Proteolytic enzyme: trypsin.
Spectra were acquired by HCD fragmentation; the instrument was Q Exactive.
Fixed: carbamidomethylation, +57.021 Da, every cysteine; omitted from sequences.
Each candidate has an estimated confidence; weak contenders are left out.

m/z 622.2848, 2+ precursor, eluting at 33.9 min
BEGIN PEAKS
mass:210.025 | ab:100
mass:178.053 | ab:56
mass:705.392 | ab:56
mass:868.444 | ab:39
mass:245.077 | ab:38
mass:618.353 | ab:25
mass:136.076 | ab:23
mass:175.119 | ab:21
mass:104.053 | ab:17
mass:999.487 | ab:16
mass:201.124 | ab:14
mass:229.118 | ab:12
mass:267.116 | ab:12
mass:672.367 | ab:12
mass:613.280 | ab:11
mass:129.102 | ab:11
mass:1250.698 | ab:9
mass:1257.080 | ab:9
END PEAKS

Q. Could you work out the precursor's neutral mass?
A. Mass (neutral) 1242.555 Da, computed as (m/z − 1.00728) × 2.

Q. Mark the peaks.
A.
m/z 175.119: y1
m/z 618.353: y5
m/z 705.392: y6
m/z 868.444: y7
m/z 999.487: y8
m/z 245.077: b2
m/z 613.280: p-H2O^2
m/z 201.124: internal SL
m/z 104.053: imm(M)
m/z 136.076: imm(Y)

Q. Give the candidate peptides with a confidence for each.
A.
1. EDMYSSLKDR (0.99)

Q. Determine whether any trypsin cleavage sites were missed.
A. No cut occurred after K8, so the count is 1.